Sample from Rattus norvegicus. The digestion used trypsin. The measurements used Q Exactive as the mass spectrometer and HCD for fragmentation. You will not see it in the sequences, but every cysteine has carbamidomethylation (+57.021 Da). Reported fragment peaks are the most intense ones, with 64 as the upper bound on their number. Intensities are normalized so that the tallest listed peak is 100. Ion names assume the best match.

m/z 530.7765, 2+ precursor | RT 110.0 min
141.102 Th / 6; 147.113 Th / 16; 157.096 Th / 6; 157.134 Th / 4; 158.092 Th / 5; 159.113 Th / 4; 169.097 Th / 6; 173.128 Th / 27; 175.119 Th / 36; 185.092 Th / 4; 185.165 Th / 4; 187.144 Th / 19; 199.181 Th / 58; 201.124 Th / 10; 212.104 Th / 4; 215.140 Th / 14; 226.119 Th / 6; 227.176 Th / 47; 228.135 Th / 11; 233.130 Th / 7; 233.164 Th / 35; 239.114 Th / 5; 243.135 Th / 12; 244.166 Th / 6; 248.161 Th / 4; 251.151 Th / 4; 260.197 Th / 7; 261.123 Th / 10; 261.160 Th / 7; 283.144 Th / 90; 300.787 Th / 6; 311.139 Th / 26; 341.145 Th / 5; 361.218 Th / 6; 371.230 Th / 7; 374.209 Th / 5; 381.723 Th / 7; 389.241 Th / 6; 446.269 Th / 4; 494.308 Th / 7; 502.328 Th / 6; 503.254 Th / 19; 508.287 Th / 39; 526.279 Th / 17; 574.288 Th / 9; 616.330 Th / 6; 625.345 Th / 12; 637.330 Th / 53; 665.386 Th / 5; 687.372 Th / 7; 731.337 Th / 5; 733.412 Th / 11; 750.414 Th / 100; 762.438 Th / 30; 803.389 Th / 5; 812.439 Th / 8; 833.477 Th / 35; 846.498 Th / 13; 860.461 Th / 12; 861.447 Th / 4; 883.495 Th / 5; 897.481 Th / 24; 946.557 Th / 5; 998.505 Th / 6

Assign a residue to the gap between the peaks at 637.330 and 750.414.
Peak-to-peak difference 113.084; matches leucine or isoleucine (L/I), residue mass 113.084.

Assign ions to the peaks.
- 750.414: y(6)
- 283.144: a(2)
- 637.330: y(5)
- 508.287: y(4)
- 175.119: y(1)
- 311.139: b(2)
- 897.481: y(7)
- 361.218: y(3)
- 158.092: y(1)-NH3

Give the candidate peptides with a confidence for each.
YFIEFSVR (0.99)

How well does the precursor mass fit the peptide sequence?
Theoretical m/z 530.7767; mass error -0.5 ppm.

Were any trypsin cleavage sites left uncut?
Zero missed sites.